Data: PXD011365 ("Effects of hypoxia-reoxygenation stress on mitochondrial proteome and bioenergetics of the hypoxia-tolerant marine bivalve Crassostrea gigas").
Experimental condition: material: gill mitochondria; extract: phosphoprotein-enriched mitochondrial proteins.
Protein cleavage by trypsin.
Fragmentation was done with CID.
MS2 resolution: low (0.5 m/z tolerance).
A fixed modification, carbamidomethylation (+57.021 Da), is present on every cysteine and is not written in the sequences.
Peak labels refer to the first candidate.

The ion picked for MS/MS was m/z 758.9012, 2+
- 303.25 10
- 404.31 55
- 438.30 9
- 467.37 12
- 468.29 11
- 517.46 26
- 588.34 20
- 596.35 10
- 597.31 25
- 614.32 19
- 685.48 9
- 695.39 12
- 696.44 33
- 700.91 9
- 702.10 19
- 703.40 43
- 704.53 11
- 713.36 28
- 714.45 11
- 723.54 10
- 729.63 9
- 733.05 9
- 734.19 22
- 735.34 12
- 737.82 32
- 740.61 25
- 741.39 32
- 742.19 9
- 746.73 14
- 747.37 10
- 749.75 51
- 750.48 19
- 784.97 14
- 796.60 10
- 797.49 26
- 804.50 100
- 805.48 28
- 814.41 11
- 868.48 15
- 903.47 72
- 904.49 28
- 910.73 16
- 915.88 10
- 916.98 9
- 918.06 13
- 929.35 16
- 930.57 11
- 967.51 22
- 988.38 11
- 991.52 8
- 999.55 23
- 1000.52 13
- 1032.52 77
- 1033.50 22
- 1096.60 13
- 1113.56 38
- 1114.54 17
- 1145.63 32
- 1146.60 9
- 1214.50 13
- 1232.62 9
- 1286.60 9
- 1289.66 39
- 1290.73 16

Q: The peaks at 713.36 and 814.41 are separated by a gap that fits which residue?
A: The observed gap, 101.05, agrees with the residue mass of threonine (T), 101.05.

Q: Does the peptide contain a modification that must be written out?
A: The answer is no.

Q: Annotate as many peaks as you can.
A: y3 = 303.25 | y4 = 404.31 | y6 = 588.34 | y7 = 703.40 | y8 = 804.50 | y9 = 903.47 | y10 = 1032.52 | y11 = 1145.63 | y12 = 1232.62 | y13 = 1289.66 | y14++ = 702.10 | b6 = 614.32 | b7 = 713.36 | b8 = 814.41 | b9 = 929.35 | b11 = 1113.56 | b6-H2O = 596.35 | b6-NH3 = 597.31 | b7-H2O = 695.39 | b8-NH3 = 797.49 | b11-NH3 = 1096.60 | precursor-H2O++ = 749.75 | y7 isotope = 704.53 | b7 isotope = 714.45 | y8 isotope = 805.48 | y9 isotope = 904.49 | y10 isotope = 1033.50 | b11 isotope = 1114.54 | y11 isotope = 1146.60 | y13 isotope = 1290.73

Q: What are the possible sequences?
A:
- NLGSLEVTDAITAGR - 99%

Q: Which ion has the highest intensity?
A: The peak at m/z 804.50 is the ion y8, which here means the last 8 residues (TDAITAGR), charge 1+.

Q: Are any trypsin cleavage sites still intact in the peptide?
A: Missed cleavages: none.

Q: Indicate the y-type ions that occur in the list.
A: y3, y4, y6, y7, y8, y9, y10, y11, y12, y13 and y14.

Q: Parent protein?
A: Dipeptidyl peptidase 4 (A0A8W8KRD3), residues 625 to 639 (shared; other genes: 2).